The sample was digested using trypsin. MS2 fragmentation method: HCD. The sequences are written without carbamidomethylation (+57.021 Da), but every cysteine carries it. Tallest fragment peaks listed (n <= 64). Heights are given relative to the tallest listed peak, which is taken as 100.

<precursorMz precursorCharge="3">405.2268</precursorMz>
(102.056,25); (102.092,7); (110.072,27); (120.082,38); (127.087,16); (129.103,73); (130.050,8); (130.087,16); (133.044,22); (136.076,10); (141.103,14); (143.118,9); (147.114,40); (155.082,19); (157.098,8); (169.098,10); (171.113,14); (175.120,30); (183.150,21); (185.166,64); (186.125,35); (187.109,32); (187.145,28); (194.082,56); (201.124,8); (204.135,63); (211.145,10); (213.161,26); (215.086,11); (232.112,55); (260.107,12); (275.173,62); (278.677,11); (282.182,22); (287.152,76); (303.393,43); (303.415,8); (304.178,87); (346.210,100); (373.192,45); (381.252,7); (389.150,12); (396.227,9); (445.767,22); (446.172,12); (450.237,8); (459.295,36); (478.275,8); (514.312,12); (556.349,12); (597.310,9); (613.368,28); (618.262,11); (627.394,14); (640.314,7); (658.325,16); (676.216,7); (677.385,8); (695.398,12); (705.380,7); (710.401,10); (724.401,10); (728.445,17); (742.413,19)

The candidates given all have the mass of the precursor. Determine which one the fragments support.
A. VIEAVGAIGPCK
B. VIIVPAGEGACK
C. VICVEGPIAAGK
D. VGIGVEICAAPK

C. Tally of matched b and y ions: 2 for A, 2 for B, 12 for C and 2 for D.

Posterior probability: 99%
Marked peaks:
  102.06 immonium E
  129.10 y1-H2O
  130.09 y1-NH3
  133.04 immonium C(cam)
  147.11 y1
  185.17 a2
  186.13 y2-H2O
  187.11 y2-NH3
  204.14 y2
  213.16 b2
  275.17 y3
  278.68 y6 2+
  282.18 internal PIA
  346.21 y4
  373.19 b3
  389.15 internal CVE
  446.17 internal CVEG
  459.30 y5
  556.35 y6
  613.37 y7
  640.31 b6-H2O
  658.33 b6
  724.40 y8-H2O
  742.41 y8